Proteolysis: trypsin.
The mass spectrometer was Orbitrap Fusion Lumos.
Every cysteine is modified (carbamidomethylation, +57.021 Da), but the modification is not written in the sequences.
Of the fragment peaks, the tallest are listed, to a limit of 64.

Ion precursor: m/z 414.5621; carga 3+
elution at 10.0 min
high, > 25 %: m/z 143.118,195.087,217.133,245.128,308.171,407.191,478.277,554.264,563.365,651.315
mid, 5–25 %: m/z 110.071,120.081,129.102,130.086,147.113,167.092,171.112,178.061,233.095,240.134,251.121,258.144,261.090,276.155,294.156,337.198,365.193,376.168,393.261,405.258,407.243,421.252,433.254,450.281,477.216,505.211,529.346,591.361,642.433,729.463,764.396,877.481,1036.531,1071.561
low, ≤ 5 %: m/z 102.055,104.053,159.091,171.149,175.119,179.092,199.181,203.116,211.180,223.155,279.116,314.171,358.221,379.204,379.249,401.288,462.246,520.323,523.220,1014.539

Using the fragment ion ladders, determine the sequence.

Given a precursor m/z of 414.5621 and a charge of 3+, the neutral mass equals 1240.664 Da.

Stepping through the y ions from the C-terminus, beginning from water plus a proton (19.018):
y1 147.113: +128.095 = K
y2 276.155: +129.042 = E
y3 407.191: +131.036 = M
y4 554.264: +147.073 = F
y5 651.315: +97.051 = P
y6 764.396: +113.081 = L/I
y7 877.481: +113.085 = L/I
y8 1014.539: +137.058 = H
y9 1071.561: +57.022 = G
The last y ion falls 170.11 short of MH+, which corresponds to possibly A + V, or G + L/I

Here is the b series, read from the N-terminus and starting from a proton (1.007):
b2 171.112: +170.105 = possibly A + V, or G + L/I
b4 365.193: +194.081 = possibly G + H
b5 478.277: +113.084 = L/I
b6 591.361: +113.084 = L/I

Putting the steps together: <gap 170.105>GHLLPFMEK. This is not a full sequence. Any L could be I.

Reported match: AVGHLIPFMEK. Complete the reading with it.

170.105 Da is AV, whose residues add up to 170.106.
Calculated mass 1240.664 Da; observed 1240.664 Da.

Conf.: 0.99
Annotated peaks: 147.113 y1, 276.155 y2, 407.191 y3, 554.264 y4, 651.315 y5, 764.396 y6, 877.481 y7, 1014.539 y8, 1071.561 y9, 171.112 b2, 365.193 b4, 478.277 b5, 591.361 b6, 129.102 y1-H2O, 130.086 y1-NH3, 258.144 y2-H2O, 143.118 a2, 337.198 a4, 450.281 a5, 563.365 a6, 167.092 int GH-CO, 195.087 int GH, 217.133 int PF-CO, 233.095 int ME-CO, 245.128 int PF, 251.121 int FM-CO, 261.090 int ME, 279.116 int FM, 294.156 int VGH, 308.171 int GHL, 376.168 int PFM, 421.252 int GHLI, 505.211 int PFME, 102.055 immonium E, 104.053 immonium M, 110.071 immonium H, 120.081 immonium F